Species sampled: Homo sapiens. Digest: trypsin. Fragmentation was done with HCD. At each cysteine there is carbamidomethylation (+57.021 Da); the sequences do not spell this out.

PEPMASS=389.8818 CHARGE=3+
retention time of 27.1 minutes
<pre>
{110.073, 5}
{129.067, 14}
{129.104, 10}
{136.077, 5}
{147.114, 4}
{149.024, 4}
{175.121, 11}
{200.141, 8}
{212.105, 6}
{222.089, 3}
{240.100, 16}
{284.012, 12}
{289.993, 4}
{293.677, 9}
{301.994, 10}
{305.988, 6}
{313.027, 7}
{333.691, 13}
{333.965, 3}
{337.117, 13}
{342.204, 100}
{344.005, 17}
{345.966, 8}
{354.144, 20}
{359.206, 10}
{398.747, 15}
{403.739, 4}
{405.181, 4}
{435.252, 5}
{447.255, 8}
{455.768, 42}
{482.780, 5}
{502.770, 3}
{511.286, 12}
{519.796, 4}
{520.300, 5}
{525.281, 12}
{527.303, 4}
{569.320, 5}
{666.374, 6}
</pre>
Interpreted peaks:
175.121 y1 +R
359.206 y3 +PS
293.677 y5²⁺ +AR
342.204 y6²⁺ +P
398.747 y7²⁺ +L
455.768 y8²⁺ +N
519.796 y9²⁺ +Q
569.320 y5-NH3
666.374 y6-NH3
333.691 y6-NH3²⁺
447.255 y8-NH3²⁺
511.286 y9-NH3²⁺
240.100 b2-H2O
354.144 b3-H2O
520.300 y9²⁺ 13C
Matches:
1. EQNLPARPSR	99%
Calculated monoisotopic mass: 1166.6156 Da; Precursor error: +6.8 ppm; Matched intensity: 62%; From protein: E3 ubiquitin-protein ligase Praja-1 (PJA1, Q8NG27); Residues: 226-235; Taxon: Homo sapiens